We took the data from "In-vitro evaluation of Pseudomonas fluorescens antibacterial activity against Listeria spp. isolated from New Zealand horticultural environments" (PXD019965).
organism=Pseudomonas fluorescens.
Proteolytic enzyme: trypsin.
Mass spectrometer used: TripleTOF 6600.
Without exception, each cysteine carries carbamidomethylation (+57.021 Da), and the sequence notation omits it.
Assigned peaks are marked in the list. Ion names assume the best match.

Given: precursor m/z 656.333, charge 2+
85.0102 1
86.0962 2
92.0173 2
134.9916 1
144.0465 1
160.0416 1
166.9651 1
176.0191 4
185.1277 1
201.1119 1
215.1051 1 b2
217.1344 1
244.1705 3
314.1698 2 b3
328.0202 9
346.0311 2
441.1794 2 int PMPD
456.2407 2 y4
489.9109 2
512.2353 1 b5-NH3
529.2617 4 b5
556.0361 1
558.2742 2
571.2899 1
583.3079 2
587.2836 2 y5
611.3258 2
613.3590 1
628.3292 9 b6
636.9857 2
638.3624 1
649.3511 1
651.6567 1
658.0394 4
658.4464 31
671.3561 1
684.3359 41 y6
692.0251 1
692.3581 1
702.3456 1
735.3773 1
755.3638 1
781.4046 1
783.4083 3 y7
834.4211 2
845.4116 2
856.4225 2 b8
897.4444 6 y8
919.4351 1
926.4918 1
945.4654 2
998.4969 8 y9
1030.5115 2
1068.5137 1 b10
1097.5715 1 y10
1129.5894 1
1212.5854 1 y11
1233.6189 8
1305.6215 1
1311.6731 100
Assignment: VDVTNVPMPDPK
Match confidence: very strong, 99%
Formula: C57H94N14O19S
Intensity explained: 29%
Cleavages seen: 9 of 11
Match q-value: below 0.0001